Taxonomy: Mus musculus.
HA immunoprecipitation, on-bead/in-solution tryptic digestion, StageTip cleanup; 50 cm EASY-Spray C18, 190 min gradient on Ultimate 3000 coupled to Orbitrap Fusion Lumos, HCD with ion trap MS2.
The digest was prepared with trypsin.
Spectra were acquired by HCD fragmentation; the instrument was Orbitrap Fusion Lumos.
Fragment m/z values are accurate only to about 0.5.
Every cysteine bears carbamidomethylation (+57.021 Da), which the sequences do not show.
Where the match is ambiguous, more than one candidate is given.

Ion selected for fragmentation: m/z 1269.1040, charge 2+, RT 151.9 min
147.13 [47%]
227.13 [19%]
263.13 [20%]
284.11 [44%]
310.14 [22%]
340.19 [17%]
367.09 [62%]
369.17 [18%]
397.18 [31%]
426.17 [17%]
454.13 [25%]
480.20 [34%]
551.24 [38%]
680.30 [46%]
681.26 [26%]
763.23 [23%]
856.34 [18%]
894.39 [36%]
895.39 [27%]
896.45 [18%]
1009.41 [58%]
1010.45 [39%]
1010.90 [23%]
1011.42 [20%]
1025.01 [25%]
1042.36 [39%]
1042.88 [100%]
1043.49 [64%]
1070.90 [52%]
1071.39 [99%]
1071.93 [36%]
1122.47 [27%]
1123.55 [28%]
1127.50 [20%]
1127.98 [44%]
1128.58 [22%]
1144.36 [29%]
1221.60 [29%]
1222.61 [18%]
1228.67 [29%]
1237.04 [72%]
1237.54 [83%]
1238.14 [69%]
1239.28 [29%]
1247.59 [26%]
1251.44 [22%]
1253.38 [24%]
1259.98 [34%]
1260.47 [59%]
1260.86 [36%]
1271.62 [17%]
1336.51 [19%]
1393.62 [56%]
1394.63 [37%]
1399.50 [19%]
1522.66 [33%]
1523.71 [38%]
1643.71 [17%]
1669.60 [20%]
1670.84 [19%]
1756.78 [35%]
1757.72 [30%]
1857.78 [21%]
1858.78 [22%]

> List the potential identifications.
{"GPELGPETSM(ox)EGDVLDTLEALGYK": 0.99}

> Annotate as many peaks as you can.
147.13 y1, 284.11 b3, 310.14 y2, 367.09 y3, 369.17 a4, 397.18 b4, 426.17 a5, 454.13 b5, 480.20 y4, 551.24 y5 or b6, 680.30 y6 or b7, 763.23 b8-18, 894.39 y8, 1009.41 y9, 1010.45 y9 isotope, 1042.88 y19^2+, 1071.39 y20^2+, 1122.47 y10, 1127.98 y21^2+, 1144.36 b11, 1221.60 y11, 1222.61 y11 isotope, 1260.47 p-18^2+, 1260.86 p-17^2+, 1336.51 y12, 1393.62 y13, 1394.63 y13 isotope, 1522.66 y14, 1523.71 y14 isotope, 1643.71 b16, 1669.60 y15, 1756.78 y16, 1757.72 y16 isotope, 1857.78 y17 or b18

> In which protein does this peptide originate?
Protein FAM98B (Fam98b, Q80VD1), residues 3 to 26.

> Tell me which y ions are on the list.
y1, y2, y3, y4, y8, y9, y10, y11, y12, y13, y14, y15, y16, y19, y20 and y21.